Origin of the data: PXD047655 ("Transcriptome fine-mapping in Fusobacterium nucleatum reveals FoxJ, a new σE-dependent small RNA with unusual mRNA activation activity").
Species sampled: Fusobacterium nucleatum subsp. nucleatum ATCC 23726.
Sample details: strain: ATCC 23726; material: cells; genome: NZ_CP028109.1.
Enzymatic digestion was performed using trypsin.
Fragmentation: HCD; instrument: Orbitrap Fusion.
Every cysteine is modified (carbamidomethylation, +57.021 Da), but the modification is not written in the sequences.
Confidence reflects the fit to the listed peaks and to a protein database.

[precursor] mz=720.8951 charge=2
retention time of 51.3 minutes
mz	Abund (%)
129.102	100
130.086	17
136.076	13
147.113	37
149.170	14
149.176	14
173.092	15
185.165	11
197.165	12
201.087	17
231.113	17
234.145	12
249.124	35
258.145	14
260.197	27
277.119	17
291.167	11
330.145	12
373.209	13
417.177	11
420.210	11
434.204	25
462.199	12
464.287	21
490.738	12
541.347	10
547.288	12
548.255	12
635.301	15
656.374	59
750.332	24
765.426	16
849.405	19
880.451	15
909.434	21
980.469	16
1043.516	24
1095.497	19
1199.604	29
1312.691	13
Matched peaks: 129.10 is y1-H2O | 130.09 is y1-NH3 | 136.08 is immonium Y | 147.11 is y1 | 291.17 is y3 | 849.41 is y8-NH3 | 1199.60 is y11 | 1312.69 is y12
Sequence: KLGIYDKFGQSGK
ID confidence: 0.90
Chemical formula: C66H105N17O19 | Mass error: -1.1 ppm | Bond coverage: 4 of 12 | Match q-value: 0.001 | Protein match: Transketolase, pyridine binding domain protein (HMPREF3221_02370, A0A133NBC7) | Protein's organism: Fusobacterium nucleatum | Observed mass: 1439.776 Da | Residues the ladder does not order: G3-Q10, S11-G12